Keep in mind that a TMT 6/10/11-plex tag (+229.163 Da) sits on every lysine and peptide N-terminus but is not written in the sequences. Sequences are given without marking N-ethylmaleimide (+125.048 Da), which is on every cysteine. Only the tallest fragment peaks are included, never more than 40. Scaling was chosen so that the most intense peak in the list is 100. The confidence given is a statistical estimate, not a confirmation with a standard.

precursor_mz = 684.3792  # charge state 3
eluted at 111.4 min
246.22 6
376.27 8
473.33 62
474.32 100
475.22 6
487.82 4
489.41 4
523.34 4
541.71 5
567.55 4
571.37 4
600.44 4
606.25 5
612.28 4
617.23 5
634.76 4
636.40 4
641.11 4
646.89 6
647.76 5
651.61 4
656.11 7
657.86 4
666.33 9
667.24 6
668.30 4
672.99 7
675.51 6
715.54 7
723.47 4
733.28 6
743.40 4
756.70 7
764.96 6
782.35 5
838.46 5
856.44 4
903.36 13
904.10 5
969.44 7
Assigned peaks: 903.36 b14 2+, 246.22 y2, 606.25 y5, 856.44 y7, 743.40 y6
Peptide candidates: {"VLPSDLDLLLHMNN[Deamidated]AR": "90%", "VLPSDLDLLLHMN[Deamidated]NAR": "10%"}
These differ only in where the modification sits.
Formula: C87[13C]4H152N23[15N]O27S | Share of listed intensity explained: 9% | Bonds covered: 4 of 15 | Source protein: Protein THEM6 (Them6, Q80ZW2) | Residues: 54-69 | Stretches of unproven order: V1-L9, M12-N14, A15-R16

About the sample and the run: The material is from Mus musculus. Proteolysis was carried out with trypsin. The instrument in this experiment was LTQ Orbitrap Velos; ions were fragmented by CID. Low-resolution MS/MS; allow 0.5 m/z on fragment masses.